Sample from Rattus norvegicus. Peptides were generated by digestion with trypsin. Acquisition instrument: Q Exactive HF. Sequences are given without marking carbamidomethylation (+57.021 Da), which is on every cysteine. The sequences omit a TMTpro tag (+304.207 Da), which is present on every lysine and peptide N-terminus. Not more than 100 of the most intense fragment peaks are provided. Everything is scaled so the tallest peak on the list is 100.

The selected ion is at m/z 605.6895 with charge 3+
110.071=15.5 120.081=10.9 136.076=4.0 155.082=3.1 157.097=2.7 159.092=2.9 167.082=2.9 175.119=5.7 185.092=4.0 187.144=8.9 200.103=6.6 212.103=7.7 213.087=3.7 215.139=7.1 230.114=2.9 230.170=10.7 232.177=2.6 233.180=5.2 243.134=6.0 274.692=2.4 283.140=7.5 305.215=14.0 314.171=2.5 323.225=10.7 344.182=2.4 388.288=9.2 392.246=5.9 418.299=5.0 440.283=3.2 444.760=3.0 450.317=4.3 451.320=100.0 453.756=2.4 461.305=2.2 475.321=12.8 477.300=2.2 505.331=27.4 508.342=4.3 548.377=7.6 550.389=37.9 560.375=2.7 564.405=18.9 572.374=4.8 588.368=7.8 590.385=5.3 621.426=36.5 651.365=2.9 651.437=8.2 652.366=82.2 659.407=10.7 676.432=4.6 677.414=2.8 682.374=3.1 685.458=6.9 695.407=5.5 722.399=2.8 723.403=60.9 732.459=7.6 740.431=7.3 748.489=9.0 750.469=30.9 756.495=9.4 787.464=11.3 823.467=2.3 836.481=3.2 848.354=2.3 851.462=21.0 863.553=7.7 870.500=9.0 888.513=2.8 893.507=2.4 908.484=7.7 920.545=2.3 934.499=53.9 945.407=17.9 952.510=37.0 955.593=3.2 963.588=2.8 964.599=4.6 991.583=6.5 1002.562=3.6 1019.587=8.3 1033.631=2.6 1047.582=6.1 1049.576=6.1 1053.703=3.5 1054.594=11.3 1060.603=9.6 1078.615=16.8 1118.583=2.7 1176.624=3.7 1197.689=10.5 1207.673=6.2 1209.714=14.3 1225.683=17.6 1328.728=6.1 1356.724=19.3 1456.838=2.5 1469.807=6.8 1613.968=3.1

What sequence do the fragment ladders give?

The 3+ precursor ion, m/z 605.6895, has neutral mass 1814.047 Da.

Reading the y ions from the C-terminus, with water plus a proton (19.018) as the start:
y1 451.320: +432.302 = K(+304.21)
y2 550.389: +99.069 = V
y3 621.426: +71.037 = A
y4 750.469: +129.043 = E
y5 863.553: +113.084 = L/I
y6 964.599: +101.046 = T
Remaining mass between the last y ion and MH+: 850.45 = an open gap

Series: b; read from: N-terminus; start: a proton (1.007):
b1 392.246: +391.239 = S with the terminal +304.21
b2 505.331: +113.085 = L/I
b3 652.366: +147.035 = M(+15.99)
b4 723.403: +71.037 = A
b5 851.462: +128.059 = Q
b6 952.510: +101.048 = T

The spectrum matches SLM[Oxidation]AQTLEAVK, whose calculated mass is 1814.047 Da. Note that the steps do not separate L from I.

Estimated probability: 0.99
What each peak is: internal TL-CO at 187.144, internal AQ at 200.103, internal QT-H2O at 212.103, internal TL at 215.139, internal QT at 230.114, internal LE at 243.134, whole tag at 305.215, internal LEA at 314.171, internal TLE at 344.182, b1 at 392.246, y1 at 451.320, b2 at 505.331, y2 at 550.389, b3-CH4SO at 588.368, y3 at 621.426, b3 at 652.366, b4-CH4SO at 659.407, a4 at 695.407, b4 at 723.403, y4-H2O at 732.459, y4 at 750.469, b5-CH4SO at 787.464, a5 at 823.467, b5 at 851.462, y5 at 863.553, b6-CH4SO at 888.513, b6-H2O at 934.499, b6 at 952.510, y6 at 964.599, b7-H2O at 1047.582, b8-H2O at 1176.624